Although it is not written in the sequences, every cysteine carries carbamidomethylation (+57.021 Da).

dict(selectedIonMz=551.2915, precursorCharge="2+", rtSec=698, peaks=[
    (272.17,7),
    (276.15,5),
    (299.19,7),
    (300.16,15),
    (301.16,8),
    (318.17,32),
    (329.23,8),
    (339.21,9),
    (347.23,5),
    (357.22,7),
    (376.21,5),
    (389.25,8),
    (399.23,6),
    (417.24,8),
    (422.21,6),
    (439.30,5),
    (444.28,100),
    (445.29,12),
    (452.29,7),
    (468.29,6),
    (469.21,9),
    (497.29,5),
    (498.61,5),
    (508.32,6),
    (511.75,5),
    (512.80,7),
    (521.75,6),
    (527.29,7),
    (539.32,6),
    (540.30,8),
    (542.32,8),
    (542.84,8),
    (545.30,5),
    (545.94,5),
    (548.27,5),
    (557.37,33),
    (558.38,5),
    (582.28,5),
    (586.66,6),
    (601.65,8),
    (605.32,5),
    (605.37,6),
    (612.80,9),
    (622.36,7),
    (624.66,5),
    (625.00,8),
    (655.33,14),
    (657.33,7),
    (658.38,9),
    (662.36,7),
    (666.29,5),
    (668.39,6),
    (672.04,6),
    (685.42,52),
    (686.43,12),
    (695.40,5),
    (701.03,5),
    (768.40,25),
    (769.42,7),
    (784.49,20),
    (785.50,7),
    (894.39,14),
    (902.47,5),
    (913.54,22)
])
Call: STEVQIPEAK (prob. 99%)
Modifications: none | Formula: C47H80N12O18 | Calculated monoisotopic mass: 1100.5714 Da | Backbone bonds with an ion: 6 of 9 | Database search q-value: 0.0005 | Protein match: Ribonucleoside-diphosphate reductase small chain 1 (RNR2, P09938) | Residues: 157-166 | Species: Saccharomyces cerevisiae | Peptide ends: one end was not made by the enzyme | Residues the ladder does not order: S1-T2, E8-K10
Fragment matches: 444.28 [y4]; 685.42 [y6]; 557.37 [y5]; 318.17 [b3]; 913.54 [y8]; 784.49 [y7]; 300.16 [b3-H2O]; 686.43 [y6 isotope]; 445.29 [y4 isotope]; 658.38 [b6]; 389.25 [a4]; 417.24 [b4]; 540.30 [y5-NH3]; 329.23 [y3-H2O]; 527.29 [b5-H2O]; 785.50 [y7 isotope]; 399.23 [b4-H2O]; 668.39 [y6-NH3]; 539.32 [y5-H2O]; 558.38 [y5 isotope]; 347.23 [y3]; 545.30 [b5]

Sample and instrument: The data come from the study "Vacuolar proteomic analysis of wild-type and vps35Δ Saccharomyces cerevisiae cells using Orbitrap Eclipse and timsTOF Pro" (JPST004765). Organism of origin: Saccharomyces cerevisiae. Protease used: trypsin. Fragment masses are of low resolution, good to about 0.5 m/z.